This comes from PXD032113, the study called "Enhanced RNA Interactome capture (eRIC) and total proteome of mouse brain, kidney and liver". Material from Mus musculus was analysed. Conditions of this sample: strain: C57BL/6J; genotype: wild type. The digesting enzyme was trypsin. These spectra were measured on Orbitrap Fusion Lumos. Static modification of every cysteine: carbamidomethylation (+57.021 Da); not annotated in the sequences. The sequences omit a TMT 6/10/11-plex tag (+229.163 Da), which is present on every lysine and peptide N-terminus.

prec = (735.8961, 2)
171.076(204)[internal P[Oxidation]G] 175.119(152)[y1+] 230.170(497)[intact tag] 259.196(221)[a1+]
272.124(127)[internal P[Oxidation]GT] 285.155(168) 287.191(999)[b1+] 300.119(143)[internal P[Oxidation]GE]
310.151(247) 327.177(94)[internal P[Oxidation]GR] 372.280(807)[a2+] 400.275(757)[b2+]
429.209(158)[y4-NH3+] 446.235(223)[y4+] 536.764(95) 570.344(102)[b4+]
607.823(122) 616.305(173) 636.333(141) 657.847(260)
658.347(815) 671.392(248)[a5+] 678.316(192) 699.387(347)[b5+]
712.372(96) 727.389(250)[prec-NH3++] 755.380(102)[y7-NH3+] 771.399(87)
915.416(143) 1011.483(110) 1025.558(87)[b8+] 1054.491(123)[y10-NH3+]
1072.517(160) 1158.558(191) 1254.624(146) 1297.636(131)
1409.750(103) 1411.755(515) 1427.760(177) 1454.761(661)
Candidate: GLP[Oxidation]GEP[Oxidation]GRP[Oxidation]GTR (prob. 0.75); else none of these (prob. 0.25)